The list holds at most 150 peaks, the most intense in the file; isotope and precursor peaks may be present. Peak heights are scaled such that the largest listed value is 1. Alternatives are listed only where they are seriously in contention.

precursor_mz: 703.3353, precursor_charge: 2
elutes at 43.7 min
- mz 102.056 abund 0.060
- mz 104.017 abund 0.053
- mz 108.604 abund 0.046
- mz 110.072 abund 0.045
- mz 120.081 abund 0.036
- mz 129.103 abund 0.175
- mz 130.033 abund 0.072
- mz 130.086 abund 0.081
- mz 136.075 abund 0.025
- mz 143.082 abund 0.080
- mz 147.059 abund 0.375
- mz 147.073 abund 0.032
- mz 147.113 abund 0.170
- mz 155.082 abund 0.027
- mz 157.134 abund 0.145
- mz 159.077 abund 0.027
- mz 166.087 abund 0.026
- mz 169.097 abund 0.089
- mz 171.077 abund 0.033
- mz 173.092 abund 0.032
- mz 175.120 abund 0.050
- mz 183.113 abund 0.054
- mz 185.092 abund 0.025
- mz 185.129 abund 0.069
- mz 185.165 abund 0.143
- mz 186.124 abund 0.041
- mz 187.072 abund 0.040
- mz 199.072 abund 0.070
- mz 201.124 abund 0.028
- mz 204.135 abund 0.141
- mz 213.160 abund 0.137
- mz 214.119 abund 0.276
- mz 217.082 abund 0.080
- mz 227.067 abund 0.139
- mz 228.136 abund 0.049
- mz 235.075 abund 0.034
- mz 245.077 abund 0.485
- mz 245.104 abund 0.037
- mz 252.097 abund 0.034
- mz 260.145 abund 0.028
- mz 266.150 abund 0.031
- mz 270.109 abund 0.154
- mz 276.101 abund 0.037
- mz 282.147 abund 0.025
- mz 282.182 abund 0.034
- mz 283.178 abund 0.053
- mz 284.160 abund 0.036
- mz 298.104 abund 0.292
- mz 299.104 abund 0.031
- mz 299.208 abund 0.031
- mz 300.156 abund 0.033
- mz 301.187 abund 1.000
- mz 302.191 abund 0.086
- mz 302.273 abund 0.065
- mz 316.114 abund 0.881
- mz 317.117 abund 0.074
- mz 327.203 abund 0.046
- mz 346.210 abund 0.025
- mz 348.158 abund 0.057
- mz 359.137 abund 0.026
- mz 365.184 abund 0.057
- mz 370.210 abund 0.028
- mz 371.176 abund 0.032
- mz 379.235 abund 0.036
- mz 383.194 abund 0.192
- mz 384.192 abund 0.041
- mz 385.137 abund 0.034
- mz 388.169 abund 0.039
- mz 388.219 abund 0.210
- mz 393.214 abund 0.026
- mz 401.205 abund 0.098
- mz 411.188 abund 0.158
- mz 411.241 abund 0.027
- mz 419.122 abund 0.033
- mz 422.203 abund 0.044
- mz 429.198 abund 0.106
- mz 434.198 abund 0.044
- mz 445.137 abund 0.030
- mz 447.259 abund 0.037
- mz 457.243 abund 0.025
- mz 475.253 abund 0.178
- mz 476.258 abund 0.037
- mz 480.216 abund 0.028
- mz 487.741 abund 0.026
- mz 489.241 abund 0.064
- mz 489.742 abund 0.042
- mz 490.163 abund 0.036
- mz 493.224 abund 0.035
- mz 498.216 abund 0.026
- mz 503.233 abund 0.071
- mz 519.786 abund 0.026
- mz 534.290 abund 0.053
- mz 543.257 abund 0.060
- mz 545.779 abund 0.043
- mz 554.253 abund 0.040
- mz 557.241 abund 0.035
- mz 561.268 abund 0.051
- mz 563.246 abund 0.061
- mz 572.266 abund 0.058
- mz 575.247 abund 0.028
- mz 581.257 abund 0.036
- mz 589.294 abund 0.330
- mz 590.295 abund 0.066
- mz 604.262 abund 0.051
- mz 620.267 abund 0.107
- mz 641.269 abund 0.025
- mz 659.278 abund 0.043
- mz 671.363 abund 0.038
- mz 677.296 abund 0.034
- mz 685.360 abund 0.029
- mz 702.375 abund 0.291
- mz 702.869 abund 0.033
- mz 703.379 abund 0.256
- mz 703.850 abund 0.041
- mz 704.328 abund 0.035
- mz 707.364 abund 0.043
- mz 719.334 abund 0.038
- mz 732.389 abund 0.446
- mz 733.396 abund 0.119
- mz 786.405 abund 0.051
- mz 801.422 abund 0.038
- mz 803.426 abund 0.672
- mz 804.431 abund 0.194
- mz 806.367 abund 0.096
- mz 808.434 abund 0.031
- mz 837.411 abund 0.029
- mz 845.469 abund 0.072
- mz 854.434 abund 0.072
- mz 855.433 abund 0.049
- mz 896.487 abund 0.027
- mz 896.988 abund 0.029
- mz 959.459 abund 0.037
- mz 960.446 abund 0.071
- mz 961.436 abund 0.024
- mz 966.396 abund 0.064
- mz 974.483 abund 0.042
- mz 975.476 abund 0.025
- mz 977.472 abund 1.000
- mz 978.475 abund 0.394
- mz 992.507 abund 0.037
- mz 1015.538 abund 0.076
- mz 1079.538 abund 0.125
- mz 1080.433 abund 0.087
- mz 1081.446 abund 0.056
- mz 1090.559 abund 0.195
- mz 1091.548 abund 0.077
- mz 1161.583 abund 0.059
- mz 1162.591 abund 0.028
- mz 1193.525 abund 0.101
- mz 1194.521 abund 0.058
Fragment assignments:
147.11 y1 +K
204.14 y2 +G
301.19 y3 +P
388.22 y4 +S
475.25 y5 +S
589.29 y6 +N
803.43 y8 +TL
977.47 y9 +C[+71.0371]
489.24 y9²⁺
1090.56 y10 +L
545.78 y10²⁺
245.08 b2 +ED
316.11 b3 +A
429.20 b4 +L
129.10 y1-H2O
130.09 y1-NH3
186.12 y2-H2O
283.18 y3-H2O
284.16 y3-NH3
370.21 y4-H2O
457.24 y5-H2O
572.27 y6-NH3
786.41 y8-NH3
393.21 y8-H2O²⁺
959.46 y9-H2O
960.45 y9-NH3
227.07 b2-H2O
298.10 b3-H2O
411.19 b4-H2O
102.06 a1
217.08 a2
401.21 a4
155.08 int. PG
157.13 int. AL-CO
159.08 int. DA-CO
185.09 int. SP
185.13 int. AL
187.07 int. DA
228.14 int. LN
276.10 int. C[+71.0371]T
300.16 int. DAL
299.10 b3-H2O+i
302.19 y3+i
317.12 b3+i
476.26 y5+i
489.74 y9²⁺+i
590.30 y6+i
804.43 y8+i
978.48 y9+i
Best hit: EDALC[+71.0371]TLNSSPGK, probable, 90%
Formula: C57H96N16O23S; Monoisotopic mass: 1404.6555 Da; Bond coverage: 10 of 12; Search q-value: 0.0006; From protein: rRNA 2'-O-methyltransferase fibrillarin (Esi_0055_0035, D7G473); Position in protein: 24-36; Organism: Ectocarpus siliculosus; Residues the ladder does not order: E1-D2, T6-L7

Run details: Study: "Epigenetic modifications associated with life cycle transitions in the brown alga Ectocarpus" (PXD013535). The sample analysed here came from Ectocarpus siliculosus. Sample conditions: strain: Ec32; material: histones from isolated nuclei; extract: acid-extracted histones, SDS-PAGE gel band, protease digest. The peptides result from digestion with trypsin. Setup: Q Exactive HF-X, HCD.